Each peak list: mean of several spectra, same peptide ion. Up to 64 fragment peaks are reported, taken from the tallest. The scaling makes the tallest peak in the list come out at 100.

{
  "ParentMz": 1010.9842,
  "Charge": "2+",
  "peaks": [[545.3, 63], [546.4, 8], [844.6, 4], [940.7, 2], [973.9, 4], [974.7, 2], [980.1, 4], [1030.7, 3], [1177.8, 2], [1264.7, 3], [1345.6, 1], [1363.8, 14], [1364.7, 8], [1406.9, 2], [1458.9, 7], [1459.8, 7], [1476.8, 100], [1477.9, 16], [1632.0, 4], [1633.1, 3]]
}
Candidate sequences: {"NQFPGANDFGSEVIPGATSL": "good"}
Bonds covered: 8 of 19
Protein: Glucose-1-phosphate adenylyltransferase small subunit, chloroplastic (APS1, P55228)
Residues: 315-334
Species: Arabidopsis thaliana
Explained peaks: 545.3 = y6 | 546.4 = y6 13C | 844.6 = b8 | 973.9 = y10 | 1177.8 = y12 | 1264.7 = b12 | 1363.8 = b13 | 1364.7 = b13 13C | 1406.9 = y14 | 1458.9 = b14-H2O | 1476.8 = b14 | 1477.9 = y15 | 1632.0 = y17 | 1633.1 = y17 13C

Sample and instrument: In terms of species, the sample is from Arabidopsis thaliana. Fragment ions were generated by CID. Fragments were measured at unit resolution, so match them within 0.5 m/z.